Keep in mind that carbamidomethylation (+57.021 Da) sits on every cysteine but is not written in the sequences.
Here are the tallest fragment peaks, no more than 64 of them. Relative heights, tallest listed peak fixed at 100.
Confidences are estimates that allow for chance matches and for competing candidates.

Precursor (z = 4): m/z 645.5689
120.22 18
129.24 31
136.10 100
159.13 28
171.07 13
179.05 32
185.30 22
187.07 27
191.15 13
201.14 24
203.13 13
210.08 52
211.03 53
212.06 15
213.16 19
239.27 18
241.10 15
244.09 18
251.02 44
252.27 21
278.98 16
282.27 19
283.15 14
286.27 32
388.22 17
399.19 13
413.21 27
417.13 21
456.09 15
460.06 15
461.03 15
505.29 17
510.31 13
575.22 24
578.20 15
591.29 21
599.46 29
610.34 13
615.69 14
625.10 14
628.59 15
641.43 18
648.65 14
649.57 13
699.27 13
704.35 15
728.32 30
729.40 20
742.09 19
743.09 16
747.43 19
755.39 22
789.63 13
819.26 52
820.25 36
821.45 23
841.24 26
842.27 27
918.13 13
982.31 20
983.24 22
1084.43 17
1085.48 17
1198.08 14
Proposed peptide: SLAGTYLNYLGPPFNEPDFNPPR
How sure: 0.90
Modifications: none
Chemical formula: C120H171N29O35
Monoisotopic mass: 2578.2492 Da
Error: -1.1 ppm
Intensity explained: 18%
From protein: Cardiotrophin-like cytokine factor 1 (CLCF1, Q9UBD9)
Protein positions: 56-78
Observed mass: 2578.246 Da
Order not fixed by the main ion series: S1-L2, A3-Y9, G11-F14, N15-E16, D18-R23
Explained peaks: imm(Y) (136.10), y7 (842.27), b6-H2O (575.22), b2 (201.14), b9 (983.24), y13++ (742.09), a3 (244.09), y9 (1085.48), b17++ (918.13)

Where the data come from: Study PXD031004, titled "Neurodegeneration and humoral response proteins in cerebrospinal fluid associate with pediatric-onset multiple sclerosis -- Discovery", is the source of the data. Sample from Homo sapiens. Conditions of this sample: material: cerebrospinal fluid; time: first demyelinating attack. Proteolysis was carried out with trypsin. The instrument used was Orbitrap Fusion. Expect fragment mass errors of up to 0.5 m/z.